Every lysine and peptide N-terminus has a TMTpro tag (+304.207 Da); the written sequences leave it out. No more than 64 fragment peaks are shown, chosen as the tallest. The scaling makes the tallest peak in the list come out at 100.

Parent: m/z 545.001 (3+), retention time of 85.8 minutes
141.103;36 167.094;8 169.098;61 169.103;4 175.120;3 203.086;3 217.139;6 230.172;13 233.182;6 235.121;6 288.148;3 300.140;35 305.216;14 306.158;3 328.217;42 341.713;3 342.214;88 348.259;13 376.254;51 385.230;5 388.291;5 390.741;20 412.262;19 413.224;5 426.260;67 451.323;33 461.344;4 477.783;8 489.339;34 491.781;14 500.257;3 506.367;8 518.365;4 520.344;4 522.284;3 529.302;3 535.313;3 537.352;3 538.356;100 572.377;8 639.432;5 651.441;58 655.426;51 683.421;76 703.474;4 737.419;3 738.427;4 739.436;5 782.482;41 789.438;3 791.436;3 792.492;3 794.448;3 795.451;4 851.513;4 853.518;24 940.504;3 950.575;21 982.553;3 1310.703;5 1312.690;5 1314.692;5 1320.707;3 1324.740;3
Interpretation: ALGHPAMLSK, very strong
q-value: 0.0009
From protein: Ubiquitin carboxyl-terminal hydrolase 9X (Usp9x, P70398)
Species: Mus musculus
Peak annotations:
141.103;36(internal PA-CO) 167.094;8(unknown) 169.098;61(internal PA) 169.103;4(unknown) 175.120;3(unknown) 203.086;3(internal AM) 217.139;6(unknown) 230.172;13(unknown) 233.182;6(unknown) 235.121;6(internal HP) 288.148;3(unknown) 300.140;35(internal PAM) 305.216;14(whole tag) 306.158;3(internal HPA) 328.217;42(unknown) 341.713;3(unknown) 342.214;88(b4²⁺) 348.259;13(a1) 376.254;51(b1) 385.230;5(unknown) 388.291;5(unknown) 390.741;20(b5²⁺) 412.262;19(unknown) 413.224;5(internal PAML) 426.260;67(b6²⁺) 451.323;33(y1) 461.344;4(a2) 477.783;8(unknown) 489.339;34(b2) 491.781;14(b7²⁺) 500.257;3(internal PAMLS) 506.367;8(unknown) 518.365;4(a3) 520.344;4(y2-H2O) 522.284;3(unknown) 529.302;3(unknown) 535.313;3(y7-H2O²⁺) 537.352;3(unknown) 538.356;100(y2) 572.377;8(unknown) 639.432;5(unknown) 651.441;58(y3) 655.426;51(a4) 683.421;76(b4) 703.474;4(unknown) 737.419;3(unknown) 738.427;4(unknown) 739.436;5(unknown) 782.482;41(y4) 789.438;3(unknown) 791.436;3(unknown) 792.492;3(unknown) 794.448;3(unknown) 795.451;4(unknown) 851.513;4(b6) 853.518;24(y5) 940.504;3(unknown) 950.575;21(y6) 982.553;3(b7) 1310.703;5(unknown) 1312.690;5(unknown) 1314.692;5(unknown) 1320.707;3(unknown) 1324.740;3(unknown)

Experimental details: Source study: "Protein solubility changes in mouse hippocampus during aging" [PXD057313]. Organism: Mus musculus. Recorded for this sample: run type: fraction series; material: hippocampus; fraction: 20. The digesting enzyme was trypsin. The instrument was Orbitrap Exploris 480, and the fragmentation method was HCD.